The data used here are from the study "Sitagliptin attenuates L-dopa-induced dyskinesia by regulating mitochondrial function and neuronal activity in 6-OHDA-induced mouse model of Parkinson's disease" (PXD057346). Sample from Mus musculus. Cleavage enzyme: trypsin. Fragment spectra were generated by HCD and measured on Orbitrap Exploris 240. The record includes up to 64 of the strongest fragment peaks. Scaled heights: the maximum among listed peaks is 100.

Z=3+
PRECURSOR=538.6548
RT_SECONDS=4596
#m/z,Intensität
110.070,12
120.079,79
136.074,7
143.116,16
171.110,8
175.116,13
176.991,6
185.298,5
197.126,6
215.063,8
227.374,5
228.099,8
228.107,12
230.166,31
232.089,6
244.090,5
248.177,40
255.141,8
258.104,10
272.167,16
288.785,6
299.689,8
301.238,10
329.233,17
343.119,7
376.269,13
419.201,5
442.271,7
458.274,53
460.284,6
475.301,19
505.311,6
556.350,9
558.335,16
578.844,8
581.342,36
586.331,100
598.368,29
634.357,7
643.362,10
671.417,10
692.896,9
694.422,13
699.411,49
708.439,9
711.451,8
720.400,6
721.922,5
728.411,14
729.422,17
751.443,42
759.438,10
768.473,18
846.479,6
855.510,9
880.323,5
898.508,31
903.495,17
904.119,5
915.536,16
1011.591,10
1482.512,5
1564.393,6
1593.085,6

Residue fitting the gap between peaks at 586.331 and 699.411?
Difference 113.080, in line with leucine or isoleucine (L/I) (residue mass 113.084).

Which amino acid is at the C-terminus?
That is arginine (R).

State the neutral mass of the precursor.
1612.943 Da, which is the difference m/z − 1.00728 multiplied by 3.

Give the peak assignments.
y1 +R (175.116) | y2 +P (272.167) | y5 +GLR (598.368) | y5^2 (299.689) | y6 +L (711.451) | y7 +G (768.473) | y8 +F (915.536) | y10^2 +QL (578.844) | y11^2 +E (643.362) | b1 +(tmt)-V (329.233) | b2 +E (458.274) | b3 +Q (586.331) | b4 +L (699.411) | b5 +F (846.479) | b6 +G (903.495) | y2-17 (255.141) | y5-17 (581.342) | y6-17 (694.422) | y7-17 (751.443) | y8-17 (898.508) | y9-17 (1011.591) | y11-18^2 (634.357) | a1 (301.238) | a3 (558.335) | a4 (671.417) | int(GL-28) (143.116) | int(GL) (171.110) | int(EQ) (258.104) | immonium F (120.079) | intact tag (230.166)

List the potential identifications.
(tmt)-VEQLFGLGLRPR
Est. probability: 99%

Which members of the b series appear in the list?
b1, b2, b3, b4, b5 and b6.

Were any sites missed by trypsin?
Count: 0.

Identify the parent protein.
Activated CDC42 kinase 1 (Tnk2, O54967), residues 1012 to 1023.

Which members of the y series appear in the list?
y1, y2, y5, y6, y7, y8, y10 and y11.